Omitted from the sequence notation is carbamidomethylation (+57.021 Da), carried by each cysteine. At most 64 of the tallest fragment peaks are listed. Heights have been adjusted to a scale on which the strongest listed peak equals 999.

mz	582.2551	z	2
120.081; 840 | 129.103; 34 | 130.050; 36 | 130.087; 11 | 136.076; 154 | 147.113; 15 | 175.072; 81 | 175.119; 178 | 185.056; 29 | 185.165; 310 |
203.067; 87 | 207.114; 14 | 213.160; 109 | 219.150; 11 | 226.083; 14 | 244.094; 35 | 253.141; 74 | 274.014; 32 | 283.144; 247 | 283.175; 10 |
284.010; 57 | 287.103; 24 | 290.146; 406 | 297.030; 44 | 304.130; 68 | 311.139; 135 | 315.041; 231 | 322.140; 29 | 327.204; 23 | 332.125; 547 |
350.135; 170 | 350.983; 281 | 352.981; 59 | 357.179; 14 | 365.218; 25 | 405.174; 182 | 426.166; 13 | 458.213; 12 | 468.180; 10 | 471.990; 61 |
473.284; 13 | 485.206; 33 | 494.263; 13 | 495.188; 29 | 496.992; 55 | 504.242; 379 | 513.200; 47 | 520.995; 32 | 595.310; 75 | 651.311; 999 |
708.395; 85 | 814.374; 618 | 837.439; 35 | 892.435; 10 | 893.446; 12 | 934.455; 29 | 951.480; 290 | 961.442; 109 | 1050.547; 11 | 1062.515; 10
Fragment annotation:
175.12 → y1
290.15 → y2
405.17 → y3
504.24 → y4
651.31 → y5
814.37 → y6
961.44 → y7
203.07 → b2
350.14 → b3
513.20 → b4
185.06 → b2-H2O
332.13 → b3-H2O
495.19 → b4-H2O
175.07 → a2
322.14 → a3
485.21 → a4
283.14 → FY-CO internal
311.14 → FY internal
120.08 → imm F
136.08 → imm Y
Peptide candidates:
- DSFYFVDDR	0.99
PTMs: none
Precursor mass error: +2.2 ppm
Cleavages seen: 7 of 8
Protein match: Protein unc-119 homolog A (UNC119, Q13432)
Protein positions: 217-225
Observed mass: 1162.496 Da
Residues whose order the peaks leave open: D1-S2

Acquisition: Sample origin: Homo sapiens. Dissociation method: HCD.